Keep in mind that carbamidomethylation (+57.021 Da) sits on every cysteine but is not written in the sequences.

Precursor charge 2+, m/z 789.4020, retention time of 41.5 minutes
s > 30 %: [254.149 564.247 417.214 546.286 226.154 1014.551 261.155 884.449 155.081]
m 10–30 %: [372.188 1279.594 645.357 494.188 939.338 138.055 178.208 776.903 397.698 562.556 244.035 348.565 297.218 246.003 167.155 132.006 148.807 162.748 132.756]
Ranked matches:
1. [Delta:H(2)C(2)]-LNYM[Oxidation]IQQVGDINK (prob. 90%)
PTMs: an acetaldehyde adduct on the N-terminus and oxidation on M4 | Share of listed intensity explained: 53% | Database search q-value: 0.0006 | Residues the ladder does not order: L1-N2, I5-Q7, G9-I11, N12-K13
Peak annotations:
254.15	b2
564.25	b4
417.21	b3
546.29	y5
226.15	a2
1014.55	y9
261.16	y2
884.45	y8-NH3
645.36	y6

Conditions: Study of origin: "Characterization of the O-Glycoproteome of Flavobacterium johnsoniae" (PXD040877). The origin of the sample is Flavobacterium johnsoniae UW101. Recorded for this sample: strain: UW101; extract: SDS-PAGE gel bands, trypsin digest. Digestion protease: trypsin. Instrument: Orbitrap Fusion Lumos.